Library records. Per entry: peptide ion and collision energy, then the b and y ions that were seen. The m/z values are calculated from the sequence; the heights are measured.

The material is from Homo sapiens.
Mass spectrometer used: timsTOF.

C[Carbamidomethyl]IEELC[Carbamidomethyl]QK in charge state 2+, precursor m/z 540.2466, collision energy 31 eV
275.171 <0.15> (y(2))
403.165 <0.03> (b(3))
435.202 <0.46> (y(3))
532.207 <0.23> (b(4))
548.286 <0.34> (y(4))
645.291 <0.21> (b(5))
677.329 <0.14> (y(5))
806.371 <1.00> (y(6))
919.455 <0.17> (y(7))
933.380 <0.10> (b(7))

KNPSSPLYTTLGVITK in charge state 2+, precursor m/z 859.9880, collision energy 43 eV
243.145 <0.46> (b(2))
361.245 <1.00> (y(3))
514.262 <0.69> (b(5))
517.334 <0.24> (y(5))
630.419 <0.72> (y(6))
731.466 <0.67> (y(7))
832.514 <0.58> (y(8))
995.577 <0.08> (y(9))
1089.557 <0.28> (b(10))
1202.642 <0.69> (b(11))
1205.714 <0.19> (y(11))
1292.746 <0.53> (y(12))
1358.731 <0.16> (b(13))

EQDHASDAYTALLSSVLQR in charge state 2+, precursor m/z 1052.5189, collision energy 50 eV
510.194 <0.95> (b(4))
581.231 <1.00> (b(5))
602.362 <0.90> (y(5))
689.394 <0.12> (y(6))
783.290 <0.42> (b(7))
802.478 <0.98> (y(7))
854.328 <0.35> (b(8))
986.599 <0.60> (y(9))
1017.391 <0.48> (b(9))
1118.438 <0.83> (b(10))
1250.710 <0.27> (y(11))

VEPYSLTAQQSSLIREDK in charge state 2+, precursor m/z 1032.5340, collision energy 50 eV
391.182 <0.82> (y(3))
547.283 <0.59> (y(4))
576.266 <0.61> (b(5))
790.398 <0.87> (b(7))
947.516 <0.83> (y(8))
1075.574 <1.00> (y(9))

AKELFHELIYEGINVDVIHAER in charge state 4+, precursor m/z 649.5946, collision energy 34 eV
329.182 <0.53> (b(3))
469.756 <0.69> (y(8) 2+)
611.831 <0.98> (y(11) 2+)
622.837 <0.84> (b(10) 2+)
625.342 <0.26> (y(5))
676.352 <1.00> (y(12) 2+)
726.393 <0.57> (b(6))
757.884 <0.72> (y(13) 2+)
839.437 <0.63> (y(7))
870.968 <0.18> (y(15) 2+)
938.505 <0.19> (y(8))
1052.548 <0.17> (y(9))

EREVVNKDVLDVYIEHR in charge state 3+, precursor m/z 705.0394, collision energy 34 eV
312.178 <0.70> (y(2))
485.751 <0.42> (b(8) 2+)
514.262 <0.65> (b(4))
522.777 <0.73> (y(8) 2+)
535.285 <0.66> (b(9) 2+)
591.828 <0.70> (b(10) 2+)
613.330 <0.48> (b(5))
649.341 <0.69> (b(11) 2+)
693.872 <0.42> (y(11) 2+)
698.875 <0.97> (b(12) 2+)
717.368 <1.00> (y(5))
780.407 <0.63> (b(13) 2+)
816.436 <0.54> (y(6))
836.949 <0.63> (b(14) 2+)
855.468 <0.86> (b(7))
914.484 <0.77> (y(15) 2+)
931.463 <0.42> (y(7))
970.495 <0.20> (b(8))
1044.547 <0.59> (y(8))
1258.643 <0.35> (y(10))

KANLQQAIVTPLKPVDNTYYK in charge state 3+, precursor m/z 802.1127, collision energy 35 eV
310.176 <0.31> (y(2))
427.266 <0.76> (b(4))
500.243 <0.34> (y(8) 2+)
534.314 <0.43> (b(10) 2+)
555.325 <0.41> (b(5))
564.290 <0.53> (y(9) 2+)
574.287 <0.33> (y(4))
669.359 <0.41> (y(11) 2+)
688.330 <0.29> (y(5))
754.421 <0.48> (b(7))
861.477 <0.67> (y(15) 2+)
867.505 <0.51> (b(8))
925.507 <0.20> (y(16) 2+)
966.549 <0.61> (b(18) 2+)
966.573 <0.23> (b(9))
989.536 <0.38> (y(17) 2+)
999.478 <0.36> (y(8))
1048.081 <1.00> (b(19) 2+)
1067.621 <0.28> (b(10))
1103.099 <0.40> (y(19) 2+)
1240.657 <0.45> (y(10))
1337.710 <0.21> (y(11))
1405.853 <0.29> (b(13))

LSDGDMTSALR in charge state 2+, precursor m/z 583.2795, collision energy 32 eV
288.203 <0.86> (y(2))
316.150 <0.64> (b(3))
373.172 <0.29> (b(4))
793.387 <0.79> (y(7))
850.409 <0.70> (y(8))
878.356 <0.40> (b(9))
965.436 <0.93> (y(9))
1052.468 <1.00> (y(10))

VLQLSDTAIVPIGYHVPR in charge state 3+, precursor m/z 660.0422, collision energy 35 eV
272.172 <0.50> (y(2))
341.218 <1.00> (b(3))
364.696 <0.36> (y(6) 2+)
371.240 <0.35> (y(3))
469.764 <0.69> (y(8) 2+)
508.299 <0.41> (y(4))
519.298 <0.46> (y(9) 2+)
611.359 <0.51> (y(11) 2+)
671.362 <0.05> (y(5))
728.384 <0.44> (y(6))
757.409 <0.10> (b(7))
762.912 <0.31> (y(14) 2+)
828.446 <0.30> (b(8))
841.468 <0.20> (y(7))
883.483 <0.23> (y(16) 2+)
938.521 <0.37> (y(8))
941.530 <0.11> (b(9))
1037.589 <0.19> (y(9))
1040.599 <0.16> (b(10))
1150.673 <0.04> (y(10))

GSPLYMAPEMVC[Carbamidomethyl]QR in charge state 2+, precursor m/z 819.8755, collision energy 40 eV
355.198 <0.37> (b(4))
518.261 <0.73> (b(5))
562.277 <1.00> (y(4))
693.317 <0.71> (y(5))
720.339 <0.25> (b(7))
822.360 <0.50> (y(6))
919.412 <0.39> (y(7))
990.450 <0.60> (y(8))
1121.490 <0.70> (y(9))
1284.553 <0.30> (y(10))

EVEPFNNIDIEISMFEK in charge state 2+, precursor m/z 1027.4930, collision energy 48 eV
358.161 <1.00> (b(3))
423.224 <0.56> (y(3))
455.214 <0.39> (b(4))
554.264 <0.66> (y(4))
641.296 <0.30> (y(5))
716.325 <1.00> (b(6))
883.423 <0.63> (y(7))
943.452 <0.40> (b(8))
996.507 <0.86> (y(8))
1111.534 <0.68> (y(9))
1338.661 <0.33> (y(11))
1452.704 <0.54> (y(12))